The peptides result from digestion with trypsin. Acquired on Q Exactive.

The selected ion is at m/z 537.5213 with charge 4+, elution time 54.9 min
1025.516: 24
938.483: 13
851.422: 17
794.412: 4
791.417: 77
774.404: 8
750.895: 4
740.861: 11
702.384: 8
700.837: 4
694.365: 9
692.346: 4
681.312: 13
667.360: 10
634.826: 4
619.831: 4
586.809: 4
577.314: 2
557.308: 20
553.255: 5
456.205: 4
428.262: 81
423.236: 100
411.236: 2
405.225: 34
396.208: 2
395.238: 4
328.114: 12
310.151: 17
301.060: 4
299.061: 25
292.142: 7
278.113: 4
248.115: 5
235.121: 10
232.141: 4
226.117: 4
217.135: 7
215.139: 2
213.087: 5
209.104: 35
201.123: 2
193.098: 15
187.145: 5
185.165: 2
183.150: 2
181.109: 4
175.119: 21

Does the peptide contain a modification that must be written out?
No modification to report.

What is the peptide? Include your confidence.
HATLPFPDDKSFPHEPVGR
How sure: 99%

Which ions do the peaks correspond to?
175.119 y1+ | 232.141 y2+ | 428.262 y4+ | 557.308 y5+ | 694.365 y6+ | 791.417 y7+ | 396.208 y7++ | 938.483 y8+ | 1025.516 y9+ | 577.314 y10++ | 634.826 y11++ | 692.346 y12++ | 740.861 y13++ | 209.104 b2+ | 310.151 b3+ | 423.236 b4+ | 667.360 b6+ | 411.236 y4-NH3+ | 774.404 y7-NH3+ | 292.142 b3-H2O+ | 405.225 b4-H2O+ | 181.109 a2+ | 395.238 a4+ | 187.145 internal-TL-CO | 213.087 internal-PD | 215.139 internal-TL | 235.121 internal-PH | 328.114 internal-PDD

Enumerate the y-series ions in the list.
y1, y2, y4, y5, y6, y7, y8, y9, y10, y11, y12 and y13.

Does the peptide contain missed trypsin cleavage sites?
No cut occurred after K10, so the count is 1.